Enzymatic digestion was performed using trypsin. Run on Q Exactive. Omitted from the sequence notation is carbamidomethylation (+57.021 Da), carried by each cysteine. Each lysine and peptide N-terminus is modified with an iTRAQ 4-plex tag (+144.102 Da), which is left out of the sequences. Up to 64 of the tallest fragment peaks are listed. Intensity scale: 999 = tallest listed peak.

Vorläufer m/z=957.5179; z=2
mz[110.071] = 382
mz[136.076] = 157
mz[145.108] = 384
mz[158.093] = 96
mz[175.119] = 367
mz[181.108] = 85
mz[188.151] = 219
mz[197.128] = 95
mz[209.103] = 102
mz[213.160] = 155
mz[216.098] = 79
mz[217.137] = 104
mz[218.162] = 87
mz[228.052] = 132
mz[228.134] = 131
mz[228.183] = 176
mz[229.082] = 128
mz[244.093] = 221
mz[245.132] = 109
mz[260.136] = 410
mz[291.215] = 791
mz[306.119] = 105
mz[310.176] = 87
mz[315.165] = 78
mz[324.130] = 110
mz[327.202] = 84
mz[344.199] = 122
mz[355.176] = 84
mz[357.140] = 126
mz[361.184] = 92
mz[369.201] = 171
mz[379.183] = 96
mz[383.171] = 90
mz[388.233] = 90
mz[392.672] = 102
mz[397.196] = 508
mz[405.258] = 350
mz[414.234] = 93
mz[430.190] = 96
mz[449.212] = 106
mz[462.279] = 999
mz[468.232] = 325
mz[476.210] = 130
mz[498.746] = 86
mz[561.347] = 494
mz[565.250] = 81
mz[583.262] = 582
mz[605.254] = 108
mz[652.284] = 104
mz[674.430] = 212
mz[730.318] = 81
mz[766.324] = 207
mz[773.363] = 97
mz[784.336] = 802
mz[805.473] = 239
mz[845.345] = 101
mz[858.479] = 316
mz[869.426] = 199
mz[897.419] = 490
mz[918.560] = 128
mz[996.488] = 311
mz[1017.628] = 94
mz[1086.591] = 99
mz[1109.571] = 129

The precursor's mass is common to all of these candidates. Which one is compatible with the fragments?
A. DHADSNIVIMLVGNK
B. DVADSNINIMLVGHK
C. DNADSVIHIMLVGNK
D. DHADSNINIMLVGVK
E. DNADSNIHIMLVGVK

Which one? A, DHADSNIVIMLVGNK. Matches among the b and y ions: 18 for A, 2 for B, 11 for C, 9 for D and 2 for E.

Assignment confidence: 0.99
Marked peaks: 110.071 = immonium H | 145.108 = tag ion | 181.108 = internal HA-CO | 209.103 = internal HA | 213.160 = internal IV | 217.137 = internal IM-CO | 228.134 = internal NI | 245.132 = internal IM | 260.136 = b1 | 291.215 = y1 | 315.165 = internal SNI | 324.130 = internal HAD | 327.202 = internal NIV | 344.199 = internal VIM | 369.201 = a2 | 379.183 = b2-H2O | 388.233 = y2-NH3 | 397.196 = b2 | 405.258 = y2 | 414.234 = internal SNIV | 430.190 = internal DSNI | 449.212 = b7++ | 462.279 = y3 | 468.232 = b3 | 498.746 = b8++ | 561.347 = y4 | 565.250 = b4-H2O | 583.262 = b4 | 652.284 = b5-H2O | 674.430 = y5 | 766.324 = b6-H2O | 784.336 = b6 | 805.473 = y6 | 869.426 = a7 | 897.419 = b7 | 918.560 = y7 | 996.488 = b8 | 1017.628 = y8 | 1109.571 = b9